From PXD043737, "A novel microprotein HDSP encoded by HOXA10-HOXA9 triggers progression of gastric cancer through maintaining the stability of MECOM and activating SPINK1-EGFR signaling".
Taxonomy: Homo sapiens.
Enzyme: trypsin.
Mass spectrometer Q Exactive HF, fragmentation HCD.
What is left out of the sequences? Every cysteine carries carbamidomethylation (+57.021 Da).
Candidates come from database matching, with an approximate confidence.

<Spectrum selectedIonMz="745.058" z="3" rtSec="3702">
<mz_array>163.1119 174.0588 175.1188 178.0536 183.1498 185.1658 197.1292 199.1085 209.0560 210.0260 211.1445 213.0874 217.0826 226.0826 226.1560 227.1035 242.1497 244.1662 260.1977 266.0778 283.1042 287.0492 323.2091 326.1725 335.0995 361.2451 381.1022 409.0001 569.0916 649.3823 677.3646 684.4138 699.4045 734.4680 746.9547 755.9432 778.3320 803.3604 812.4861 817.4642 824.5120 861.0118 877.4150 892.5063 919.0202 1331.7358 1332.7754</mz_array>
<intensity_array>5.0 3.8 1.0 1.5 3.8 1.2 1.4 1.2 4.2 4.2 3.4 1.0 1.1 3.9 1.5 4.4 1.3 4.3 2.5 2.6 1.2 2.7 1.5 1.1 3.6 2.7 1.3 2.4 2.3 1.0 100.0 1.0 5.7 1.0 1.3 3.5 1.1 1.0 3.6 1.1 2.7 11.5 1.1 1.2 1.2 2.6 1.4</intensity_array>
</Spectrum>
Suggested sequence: (pyro)-QNGDDPLLTYRFPPKFTLK
Confidence: high
Calculated mass: 2232.1579 Da | Protein's organism: Homo sapiens | Stretches of unproven order: Q1-N2, T9-F16, L18-K19
Peaks accounted for:
  260.20 y2
  361.25 y3
  699.40 y11++
  755.94 y12++
  812.49 y13++
  861.01 y14++
  226.08 b2
  283.10 b3
  209.06 b2-NH3
  266.08 b3-NH3
  381.10 b4-NH3